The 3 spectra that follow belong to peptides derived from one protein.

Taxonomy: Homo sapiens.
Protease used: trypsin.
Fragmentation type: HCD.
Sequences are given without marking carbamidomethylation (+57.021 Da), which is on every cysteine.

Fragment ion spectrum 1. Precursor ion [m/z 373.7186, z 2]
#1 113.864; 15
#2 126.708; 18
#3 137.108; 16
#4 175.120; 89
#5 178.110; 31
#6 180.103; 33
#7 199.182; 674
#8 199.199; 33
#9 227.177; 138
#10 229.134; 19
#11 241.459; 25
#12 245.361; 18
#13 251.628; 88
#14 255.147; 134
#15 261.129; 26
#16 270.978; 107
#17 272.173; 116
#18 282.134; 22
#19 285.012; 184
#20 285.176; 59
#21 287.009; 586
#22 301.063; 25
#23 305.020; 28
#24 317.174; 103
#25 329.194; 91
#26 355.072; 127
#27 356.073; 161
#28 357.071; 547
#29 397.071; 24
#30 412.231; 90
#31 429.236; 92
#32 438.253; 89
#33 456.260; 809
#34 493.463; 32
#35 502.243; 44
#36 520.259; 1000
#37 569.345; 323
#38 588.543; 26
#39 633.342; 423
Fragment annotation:
175.12 y1
199.18 a2
227.18 b2
251.63 y4-H2O 2+
255.15 y2-NH3
261.13 internal-LM(+15.99)
272.17 y2
285.18 y5-CH4SO 2+
317.17 y5 2+
456.26 y4-CH4SO
502.24 y4-H2O
520.26 y4
569.35 y5-CH4SO
633.34 y5
Plausible peptides:
1. LLM(+15.99)TPR, 0.95

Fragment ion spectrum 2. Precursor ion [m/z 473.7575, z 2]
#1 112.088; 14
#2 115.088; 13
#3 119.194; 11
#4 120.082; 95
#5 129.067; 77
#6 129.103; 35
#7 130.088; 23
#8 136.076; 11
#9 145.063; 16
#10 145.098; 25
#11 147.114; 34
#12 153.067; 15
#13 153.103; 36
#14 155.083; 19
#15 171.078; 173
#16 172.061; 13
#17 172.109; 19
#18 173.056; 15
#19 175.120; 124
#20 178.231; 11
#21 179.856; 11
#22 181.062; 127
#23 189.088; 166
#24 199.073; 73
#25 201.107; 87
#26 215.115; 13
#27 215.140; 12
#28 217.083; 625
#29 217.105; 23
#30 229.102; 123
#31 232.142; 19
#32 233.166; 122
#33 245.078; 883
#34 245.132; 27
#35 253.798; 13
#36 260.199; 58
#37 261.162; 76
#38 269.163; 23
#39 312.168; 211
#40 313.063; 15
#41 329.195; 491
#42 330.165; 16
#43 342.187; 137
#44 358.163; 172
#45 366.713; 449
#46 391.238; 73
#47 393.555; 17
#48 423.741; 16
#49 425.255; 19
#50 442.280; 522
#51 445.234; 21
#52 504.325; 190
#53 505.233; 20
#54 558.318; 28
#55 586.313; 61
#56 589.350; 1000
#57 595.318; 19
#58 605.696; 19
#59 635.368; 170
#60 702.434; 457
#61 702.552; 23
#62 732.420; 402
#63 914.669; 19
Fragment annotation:
112.09 Imm-R-NH3
120.08 Imm-F
155.08 internal-PG
175.12 y1
215.12 y2-NH3
217.08 a2
232.14 y2
233.17 internal-LF-CO
245.08 b2
261.16 internal-LF
312.17 y3-NH3
329.20 y3
330.17 a3
358.16 b3
425.26 y4-NH3
442.28 y4
505.23 b4
589.35 y5
702.43 y6
Plausible peptides:
1. N(+0.98)ELFLPGR, 0.99

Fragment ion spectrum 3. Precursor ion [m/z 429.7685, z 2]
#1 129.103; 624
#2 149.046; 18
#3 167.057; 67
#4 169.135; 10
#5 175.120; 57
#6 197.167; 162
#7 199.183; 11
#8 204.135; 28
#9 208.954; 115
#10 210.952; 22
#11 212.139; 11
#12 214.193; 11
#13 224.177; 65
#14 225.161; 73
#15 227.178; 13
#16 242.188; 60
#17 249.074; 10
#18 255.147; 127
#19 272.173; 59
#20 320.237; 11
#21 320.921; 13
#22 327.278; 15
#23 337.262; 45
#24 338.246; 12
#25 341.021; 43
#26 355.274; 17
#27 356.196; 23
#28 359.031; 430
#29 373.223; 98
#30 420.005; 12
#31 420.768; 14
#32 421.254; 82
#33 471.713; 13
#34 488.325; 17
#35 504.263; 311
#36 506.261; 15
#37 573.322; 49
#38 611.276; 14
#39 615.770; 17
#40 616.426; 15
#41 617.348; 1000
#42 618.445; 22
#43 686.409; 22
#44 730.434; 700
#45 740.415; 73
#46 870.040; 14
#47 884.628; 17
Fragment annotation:
175.12 y1
199.18 internal-LL-CO
214.19 a2
224.18 b2-H2O
225.16 b2-NH3
227.18 internal-LL
242.19 b2
255.15 y2-NH3
272.17 y2
327.28 a3
337.26 b3-H2O
338.25 b3-NH3
355.27 b3
356.20 y3-NH3
373.22 y3
420.77 prec-H2O 2+
421.25 prec-NH3 2+
504.26 y4
617.35 y5
730.43 y6
Plausible peptides:
1. KLLMTPR, 0.99

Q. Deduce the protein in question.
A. Protein Red (IK, Q13123).

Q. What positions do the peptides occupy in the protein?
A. KLLMTPR (38-44), LLMTPR (39-44), NELFLPGR (229-236).

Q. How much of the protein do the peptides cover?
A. 15/557 residues (3%).